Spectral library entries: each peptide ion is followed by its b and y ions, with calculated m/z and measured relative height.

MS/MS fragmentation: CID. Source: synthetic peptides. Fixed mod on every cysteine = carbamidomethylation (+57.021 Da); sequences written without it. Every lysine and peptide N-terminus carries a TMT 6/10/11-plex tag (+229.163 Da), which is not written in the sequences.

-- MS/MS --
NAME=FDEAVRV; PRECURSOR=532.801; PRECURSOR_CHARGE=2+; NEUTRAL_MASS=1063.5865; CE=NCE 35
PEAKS
492.266, 999 b2
474.261, 889 b6(2+)
573.336, 749 y5
692.345, 420 b4
621.308, 410 b3
791.414, 370 b5
444.293, 340 y4
688.362, 100 y6
377.239, 70 b1
274.187, 30 y2
373.256, 20 y3

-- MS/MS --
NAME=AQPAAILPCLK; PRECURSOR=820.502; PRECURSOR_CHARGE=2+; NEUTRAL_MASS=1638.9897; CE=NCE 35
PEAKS
746.443, 999 y4
1211.738, 549 y9
894.561, 480 b7
429.266, 390 b2
781.477, 380 b6
859.527, 350 y5
668.393, 260 b5
972.611, 150 y6
301.207, 130 b1
597.356, 110 b4
376.276, 90 y1
1043.648, 90 y7
489.360, 60 y2
430.267, 50 y5(2+)
1114.686, 40 y8
1264.729, 40 b10
1339.797, 40 y10
649.390, 30 y3
1151.644, 30 b9
526.319, 20 b3

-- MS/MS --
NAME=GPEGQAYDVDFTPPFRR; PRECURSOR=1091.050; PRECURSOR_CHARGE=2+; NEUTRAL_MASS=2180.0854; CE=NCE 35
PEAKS
1047.495, 999 b8
1261.590, 829 b10
920.510, 500 y7
1134.605, 330 y9
1003.994, 300 b16(2+)
513.287, 150 b3
1509.706, 130 b12
698.367, 100 b5
834.910, 100 y14(2+)
932.468, 90 b7
672.394, 70 y5
1146.563, 70 b9
769.404, 60 b6
1408.658, 60 b11
1668.813, 60 y14
947.958, 40 y16(2+)
1035.537, 30 y8
1483.733, 30 y12
773.442, 20 y6
806.399, 20 y13(2+)
567.806, 10 y9(2+)
570.308, 10 b4
1249.632, 10 y10

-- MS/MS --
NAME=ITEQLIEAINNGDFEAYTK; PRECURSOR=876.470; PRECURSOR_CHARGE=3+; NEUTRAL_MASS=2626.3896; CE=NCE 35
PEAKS
376.276, 999 y1
1240.735, 929 b9
477.323, 732 y2
640.387, 689 y3
711.424, 689 y4
840.466, 563 y5
927.571, 478 b6
1127.651, 450 b8
701.403, 352 b4
850.920, 352 y13(2+)
1056.614, 352 b7
987.535, 338 y6
1159.583, 324 y8
786.399, 310 y12(2+)
814.487, 310 b5
1387.669, 197 y10
343.254, 183 b1
750.880, 183 y11(2+)
1102.562, 155 y7
1354.778, 141 b10
444.302, 113 b2
637.317, 113 y9(2+)
694.338, 113 y10(2+)
1028.033, 113 y16(2+)
573.345, 84 b3
494.271, 70 y6(2+)
1143.079, 70 y18(2+)
1273.626, 56 y9
1468.821, 56 b11
580.295, 42 y8(2+)
1092.555, 42 y17(2+)
1640.869, 42 b13
551.785, 28 y7(2+)
964.004, 28 y15(2+)
1500.753, 28 y11
420.737, 14 y5(2+)
907.462, 14 y14(2+)
1787.938, 14 b14

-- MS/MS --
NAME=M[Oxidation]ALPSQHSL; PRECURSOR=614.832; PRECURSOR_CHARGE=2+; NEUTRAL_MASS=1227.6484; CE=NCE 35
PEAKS
549.284, 999 b8(2+)
505.768, 929 b7(2+)
873.470, 679 b6
561.327, 490 b3
668.336, 270 y6
356.193, 190 y3
571.283, 150 y5
484.251, 120 y4
745.412, 90 b5
448.243, 50 b2
377.206, 30 b1
658.380, 30 b4
781.420, 30 y7
852.457, 30 y8
426.732, 20 y8(2+)
1010.529, 20 b7
219.134, 10 y2

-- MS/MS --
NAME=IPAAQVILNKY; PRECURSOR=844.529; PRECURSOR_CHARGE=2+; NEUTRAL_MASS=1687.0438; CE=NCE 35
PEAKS
1345.804, 999 y10
343.254, 340 b1
753.992, 220 b10(2+)
766.466, 200 y4
879.550, 170 y5
653.382, 150 y3
673.406, 110 y10(2+)
978.619, 100 y6
582.381, 80 b4
809.508, 80 b6
922.592, 80 b7
1106.677, 80 y7
539.339, 60 y2
710.440, 60 b5
1035.676, 60 b8
1177.714, 50 y8
511.344, 30 b3
1149.719, 30 b9
1248.751, 20 y9

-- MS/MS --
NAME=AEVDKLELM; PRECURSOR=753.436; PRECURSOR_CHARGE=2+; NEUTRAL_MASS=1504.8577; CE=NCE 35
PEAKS
622.369, 999 b7(2+)
644.345, 340 b4
678.911, 280 b8(2+)
862.527, 280 y5
501.305, 130 b5(2+)
557.847, 110 b6(2+)
430.250, 90 b2
1076.622, 60 y7
977.554, 50 y6
301.207, 40 b1
1205.665, 40 y8
529.318, 30 b3
431.767, 20 y5(2+)

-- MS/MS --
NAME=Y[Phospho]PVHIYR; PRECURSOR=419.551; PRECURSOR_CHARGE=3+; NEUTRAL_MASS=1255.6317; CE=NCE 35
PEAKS
294.666, 999 y4(2+)
451.266, 989 y3
669.321, 739 b3
403.694, 719 b4(2+)
392.727, 440 y6(2+)
338.182, 360 y2
588.325, 220 y4
473.200, 170 b1
175.119, 120 y1
460.236, 70 b5(2+)
541.767, 70 b6(2+)
784.446, 50 y6
570.253, 30 b2
806.380, 20 b4
344.200, 10 y5(2+)
687.394, 10 y5

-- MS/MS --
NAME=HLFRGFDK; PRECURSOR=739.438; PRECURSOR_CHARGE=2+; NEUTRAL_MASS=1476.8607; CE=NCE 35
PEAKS
376.276, 999 y1
1102.599, 979 b7
551.803, 480 b7(2+)
695.393, 140 y4
367.229, 70 b1
783.483, 70 b4
480.313, 60 b2
627.382, 40 b3
998.562, 40 y6
1111.646, 40 y7
491.303, 30 y2
556.327, 30 y7(2+)
851.494, 20 y5
987.573, 20 b6
638.371, 10 y3

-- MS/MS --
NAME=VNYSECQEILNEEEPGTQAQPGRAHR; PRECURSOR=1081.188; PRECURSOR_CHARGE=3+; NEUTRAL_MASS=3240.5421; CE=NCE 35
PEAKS
638.337, 999 y12(2+)
1534.223, 899 b25(2+)
1457.163, 669 y25(2+)
1002.006, 310 y18(2+)
702.858, 270 y13(2+)
1239.551, 270 b8
1966.890, 270 b14
1465.719, 250 b10
1352.635, 220 b9
767.379, 210 y14(2+)
822.419, 200 b5
1400.141, 200 y24(2+)
1318.609, 180 y23(2+)
693.377, 160 b4
1275.667, 150 y12
1837.848, 140 b13
1708.805, 130 b12
1066.528, 120 y19(2+)
831.901, 110 y15(2+)
1430.174, 110 b23(2+)
982.450, 100 b6
945.464, 90 y17(2+)
1579.762, 90 b11
443.282, 80 b2
606.345, 80 b3
888.922, 80 y16(2+)
1110.509, 60 b7
1533.752, 60 y14
329.239, 50 b1
383.215, 30 y3
510.776, 30 y9(2+)
561.300, 30 y10(2+)
892.486, 30 y8
1130.557, 30 y20(2+)
1404.709, 30 y13
347.199, 20 y6(2+)
446.747, 20 y8(2+)
589.810, 20 y11(2+)
821.449, 20 y7
1020.545, 20 y9
1121.592, 20 y10
1178.614, 10 y11